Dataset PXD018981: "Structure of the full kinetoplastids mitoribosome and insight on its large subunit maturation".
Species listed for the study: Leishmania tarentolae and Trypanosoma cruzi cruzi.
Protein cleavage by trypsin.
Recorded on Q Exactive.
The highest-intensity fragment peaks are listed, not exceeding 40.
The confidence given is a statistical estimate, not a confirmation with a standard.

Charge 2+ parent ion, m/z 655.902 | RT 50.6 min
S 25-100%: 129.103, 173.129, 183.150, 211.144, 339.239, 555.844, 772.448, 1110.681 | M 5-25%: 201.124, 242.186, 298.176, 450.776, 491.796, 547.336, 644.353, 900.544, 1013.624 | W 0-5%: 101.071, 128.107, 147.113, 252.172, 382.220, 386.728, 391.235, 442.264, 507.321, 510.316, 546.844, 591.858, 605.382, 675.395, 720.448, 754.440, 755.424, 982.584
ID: TVPLKPQRPFK (near certain, 99%)
Monoisotopic mass: 1309.7870 Da | Explained intensity: 95% | Bonds covered: 9 of 10 | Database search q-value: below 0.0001 | Source protein: pyruvate dehydrogenase (acetyl-transferring) (LtaPh_1813400, A0A640KF87) | Position in protein: 14-24 | Organism: Leishmania tarentolae
Labelled peaks:
y_1 147.113
y_3 391.235
y_4 547.336
y_5 675.395
y_6 772.448
y_6^2+ 386.728
y_7 900.544
y_7^2+ 450.776
y_8 1013.624
y_8^2+ 507.321
y_9 1110.681
y_9^2+ 555.844
y_10^2+ 605.382
b_2 201.124
b_3 298.176
y_1-18 129.103
y_6-17 755.424
y_7-17^2+ 442.264
a_2 173.129
internal PL-28 183.150
internal PL 211.144
internal LK 242.186
internal PLK 339.239
internal PQR 382.220
internal KPQR 510.316
imm. Q 101.071